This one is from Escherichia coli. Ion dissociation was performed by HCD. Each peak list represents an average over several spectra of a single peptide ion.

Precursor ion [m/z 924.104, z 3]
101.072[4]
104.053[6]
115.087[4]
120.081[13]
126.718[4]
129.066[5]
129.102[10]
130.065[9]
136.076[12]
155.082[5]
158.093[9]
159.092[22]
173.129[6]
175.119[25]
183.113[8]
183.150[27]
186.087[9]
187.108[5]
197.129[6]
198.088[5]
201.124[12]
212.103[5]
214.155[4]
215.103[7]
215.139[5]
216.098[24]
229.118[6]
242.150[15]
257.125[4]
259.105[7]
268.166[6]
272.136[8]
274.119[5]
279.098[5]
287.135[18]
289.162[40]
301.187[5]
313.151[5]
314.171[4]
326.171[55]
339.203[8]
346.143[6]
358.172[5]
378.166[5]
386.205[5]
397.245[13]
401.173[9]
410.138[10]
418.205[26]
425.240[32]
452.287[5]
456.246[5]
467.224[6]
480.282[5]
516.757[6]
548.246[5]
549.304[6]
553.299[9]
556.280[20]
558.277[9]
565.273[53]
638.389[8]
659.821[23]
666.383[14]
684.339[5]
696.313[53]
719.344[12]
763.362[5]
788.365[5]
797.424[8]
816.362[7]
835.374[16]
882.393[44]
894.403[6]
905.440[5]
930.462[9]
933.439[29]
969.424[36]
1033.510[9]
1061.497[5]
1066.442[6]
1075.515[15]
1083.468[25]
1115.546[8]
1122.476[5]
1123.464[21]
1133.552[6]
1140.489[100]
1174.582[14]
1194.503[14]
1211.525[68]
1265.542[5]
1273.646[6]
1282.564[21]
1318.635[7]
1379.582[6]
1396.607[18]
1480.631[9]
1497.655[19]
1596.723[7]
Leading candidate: AGIPLDVMYDVVTNAAGNSWMFENR
Confidence in the match: firm, 99%
Mods: none
Molecular formula: C122H184N32O38S2
Backbone bonds with an ion: 21 of 24
From protein: L-threonate dehydrogenase (ltnD, Q46888)
Protein's organism: Escherichia coli
Residues the ladder does not order: A1-G2, D6-V7, Y9-D10
Peak annotations: 1140.489 -> y(9) | 1211.525 -> y(10) | 326.171 -> int PLD | 696.313 -> y(5) | 565.273 -> y(4) | 882.393 -> y(6) | 289.162 -> y(2) | 969.424 -> y(7) | 425.240 -> int PLDV | 418.205 -> y(3) | 175.119 -> y(1) | 1083.468 -> y(8) | 216.098 -> int TN | 159.092 -> imm(W) | 1282.564 -> y(11) | 1123.464 -> y(9)-NH3 | 556.280 -> int PLDVM | 1497.655 -> y(13) | 1396.607 -> y(12) | 287.135 -> int TNA | 1075.515 -> b(10) | 242.150 -> b(3) | 1174.582 -> b(11) | 666.383 -> b(7) | 1194.503 -> y(10)-NH3 | 120.081 -> imm(F) | 719.344 -> int PLDVMY | 201.124 -> int VT | 136.076 -> imm(Y) | 410.138 -> int MYD | 186.087 -> int NA | 158.093 -> y(1)-NH3 | 1480.631 -> y(13)-NH3 | 339.203 -> b(4) | 638.389 -> a(7) | 183.113 -> int VT-H2O | 797.424 -> b(8) | 272.136 -> y(2)-NH3 | 259.105 -> int GNS | 215.103 -> int DV | 1596.723 -> y(14) | 1066.442 -> y(8)-NH3 | 268.166 -> int GIP | 173.129 -> int VT-CO | 1273.646 -> b(12) | 1379.582 -> y(12)-NH3 | 229.118 -> int LD | 549.304 -> b(6)-H2O | 104.053 -> imm(M) | 346.143 -> int DVM | 187.108 -> int DV-CO | 1265.542 -> y(11)-NH3 | 378.166 -> int YDV | 452.287 -> b(5) | 1122.476 -> y(9)-H2O | 279.098 -> int YD | 386.205 -> int VTNA | 358.172 -> int TNAA | 198.088 -> int TN-H2O | 129.066 -> b(2) | 548.246 -> y(4)-NH3 | 274.119 -> int SW | 101.072 -> a(2) | 257.125 -> int NAA | 214.155 -> a(3) | 314.171 -> int DVV